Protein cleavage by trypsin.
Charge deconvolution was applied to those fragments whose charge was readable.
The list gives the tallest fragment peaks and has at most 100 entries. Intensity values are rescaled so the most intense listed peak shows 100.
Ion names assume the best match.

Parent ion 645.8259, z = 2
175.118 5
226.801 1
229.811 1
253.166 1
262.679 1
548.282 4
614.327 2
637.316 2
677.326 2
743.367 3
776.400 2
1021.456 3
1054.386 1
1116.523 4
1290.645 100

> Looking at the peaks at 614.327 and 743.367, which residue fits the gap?
Measured gap 129.040 versus residue mass 129.043: a match to glutamate (E).

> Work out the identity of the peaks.
175.12,y(1)
614.33,y(5)
743.37,y(6)
1021.46,y(8)
548.28,b(4)
677.33,b(5)
776.40,b(6)
1116.52,b(9)
253.17,b(2)-NH3
637.32,precursor-NH3++
1290.65,precursor

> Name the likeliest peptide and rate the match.
IRYDEVPQDR (confidence 99%)

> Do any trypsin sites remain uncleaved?
1, C-terminal to R2.

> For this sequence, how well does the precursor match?
The m/z should be 645.8255 in theory, so the error is +0.6 ppm.

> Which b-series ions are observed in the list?
b4, b5, b6 and b9.